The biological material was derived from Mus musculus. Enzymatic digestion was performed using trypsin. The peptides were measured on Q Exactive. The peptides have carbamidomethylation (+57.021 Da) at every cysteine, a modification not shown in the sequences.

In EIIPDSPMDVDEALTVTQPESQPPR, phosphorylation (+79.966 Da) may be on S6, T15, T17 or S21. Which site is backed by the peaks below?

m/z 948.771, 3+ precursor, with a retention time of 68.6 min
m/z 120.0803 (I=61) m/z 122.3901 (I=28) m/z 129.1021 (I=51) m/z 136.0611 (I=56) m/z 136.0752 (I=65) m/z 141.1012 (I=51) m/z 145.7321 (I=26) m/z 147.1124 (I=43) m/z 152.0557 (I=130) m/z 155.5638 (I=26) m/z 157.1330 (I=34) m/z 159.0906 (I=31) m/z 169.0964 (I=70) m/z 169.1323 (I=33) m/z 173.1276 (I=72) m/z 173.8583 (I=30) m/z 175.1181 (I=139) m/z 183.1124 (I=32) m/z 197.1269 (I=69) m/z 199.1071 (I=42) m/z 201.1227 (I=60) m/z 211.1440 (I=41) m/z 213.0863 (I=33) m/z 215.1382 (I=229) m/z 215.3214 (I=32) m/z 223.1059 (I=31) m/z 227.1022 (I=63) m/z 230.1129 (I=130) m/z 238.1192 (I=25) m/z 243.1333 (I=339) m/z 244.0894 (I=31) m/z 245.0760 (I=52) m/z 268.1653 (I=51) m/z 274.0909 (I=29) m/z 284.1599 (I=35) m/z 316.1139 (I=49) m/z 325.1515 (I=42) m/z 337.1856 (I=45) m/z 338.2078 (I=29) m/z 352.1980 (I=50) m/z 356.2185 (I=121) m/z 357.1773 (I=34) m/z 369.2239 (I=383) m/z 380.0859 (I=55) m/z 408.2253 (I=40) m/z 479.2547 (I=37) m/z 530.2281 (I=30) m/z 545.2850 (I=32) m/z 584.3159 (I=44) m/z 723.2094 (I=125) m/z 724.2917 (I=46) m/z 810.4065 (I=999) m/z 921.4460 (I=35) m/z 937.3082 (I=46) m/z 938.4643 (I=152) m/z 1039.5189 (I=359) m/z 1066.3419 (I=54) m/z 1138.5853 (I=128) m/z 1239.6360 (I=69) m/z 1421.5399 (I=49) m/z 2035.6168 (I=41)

The ions y11 at 1239.6360 and b12 at 1421.5399 fit S6 and not T15. Looking at y9 at 1039.5189, y10 at 1138.5853 and y11 at 1239.6360, the match is with S6, not with T17. S6, not S21, is consistent with y7 at 810.4065, y8 at 938.4643 and y9 at 1039.5189. Result: site S6, EIIPDS(+79.97)PMDVDEALTVTQPESQPPR.

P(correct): 0.99
Fragment annotation: 810.4065 y7, 369.2239 y3, 1039.5189 y9, 243.1333 b2, 215.1382 a2, 938.4643 y8, 175.1181 y1, 230.1129 internal TQ, 1138.5853 y10, 723.2094 internal PDS(+79.97)PMD, 356.2185 b3, 173.1276 internal TV-CO, 1239.6360 y11, 227.1022 internal PE, 201.1227 internal TV, 380.0859 internal PDS(+79.97), 245.0760 internal DE, 352.1980 y3-NH3, 316.1139 internal DEA, 1421.5399 b12, 584.3159 y5, 199.1071 internal PE-CO, 211.1440 internal IP, 921.4460 y8-NH3, 357.1773 y6 2+, 213.0863 internal PD, 183.1124 internal TV-H2O, 338.2078 b3-H2O